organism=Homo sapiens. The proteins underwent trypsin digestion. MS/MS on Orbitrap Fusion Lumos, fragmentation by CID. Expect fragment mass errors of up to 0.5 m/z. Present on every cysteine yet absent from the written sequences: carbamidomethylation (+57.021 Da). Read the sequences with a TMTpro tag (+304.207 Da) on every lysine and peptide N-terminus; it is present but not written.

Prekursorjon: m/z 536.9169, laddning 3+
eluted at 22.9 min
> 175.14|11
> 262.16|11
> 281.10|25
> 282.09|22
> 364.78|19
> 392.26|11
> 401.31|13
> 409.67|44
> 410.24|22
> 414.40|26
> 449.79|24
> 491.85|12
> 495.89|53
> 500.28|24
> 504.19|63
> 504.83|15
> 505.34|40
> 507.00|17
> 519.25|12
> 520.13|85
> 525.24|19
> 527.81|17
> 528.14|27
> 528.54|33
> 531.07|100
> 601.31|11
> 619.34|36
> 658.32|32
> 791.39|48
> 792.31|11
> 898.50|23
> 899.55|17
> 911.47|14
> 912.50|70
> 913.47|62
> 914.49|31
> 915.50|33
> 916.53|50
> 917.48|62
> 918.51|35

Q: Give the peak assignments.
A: 175.14 = y1 +R; 262.16 = y2 +S; 500.28 = y4 +TH; 601.31 = y5 +T; 658.32 = y6 +G; 409.67 = y7^2 +C; 495.89 = y9^2 +GD; 619.34 = b4; 791.39 = b6 +GD; 504.83 = b8^2 +CG; 531.07 = prec-18^3; 792.31 = b6 13C

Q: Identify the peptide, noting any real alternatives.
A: AAGDGDCGTTHSR (prob. 0.99)